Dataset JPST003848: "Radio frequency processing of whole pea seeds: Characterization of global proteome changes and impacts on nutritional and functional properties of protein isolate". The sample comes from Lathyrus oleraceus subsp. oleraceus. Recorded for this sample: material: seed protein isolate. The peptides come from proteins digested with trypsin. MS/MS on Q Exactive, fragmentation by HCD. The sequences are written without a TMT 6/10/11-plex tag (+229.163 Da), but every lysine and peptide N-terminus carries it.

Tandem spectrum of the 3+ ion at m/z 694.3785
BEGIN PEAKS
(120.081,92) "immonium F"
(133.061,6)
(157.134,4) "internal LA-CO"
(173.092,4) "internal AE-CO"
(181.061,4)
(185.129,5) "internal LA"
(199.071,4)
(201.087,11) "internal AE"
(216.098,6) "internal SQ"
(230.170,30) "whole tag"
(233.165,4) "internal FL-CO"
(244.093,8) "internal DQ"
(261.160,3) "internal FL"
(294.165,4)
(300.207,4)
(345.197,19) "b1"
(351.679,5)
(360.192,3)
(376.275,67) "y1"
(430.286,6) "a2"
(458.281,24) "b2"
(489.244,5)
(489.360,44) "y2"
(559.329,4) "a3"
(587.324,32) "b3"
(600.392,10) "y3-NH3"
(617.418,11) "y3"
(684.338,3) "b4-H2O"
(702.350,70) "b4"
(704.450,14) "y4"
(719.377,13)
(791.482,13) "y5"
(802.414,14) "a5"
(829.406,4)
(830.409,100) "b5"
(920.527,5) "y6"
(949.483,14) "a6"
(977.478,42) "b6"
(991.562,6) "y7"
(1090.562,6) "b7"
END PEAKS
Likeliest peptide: DIEDQFLAESSQLK [confident]
Formula: C86[13C]8H151N19[15N]2O31
Precursor mass error: +2.1 ppm
Share of listed intensity explained: 93%
Backbone bonds with an ion: 13 of 13
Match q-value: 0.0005
Precursor neutral mass: 2080.114 Da
Order not fixed by the main ion series: none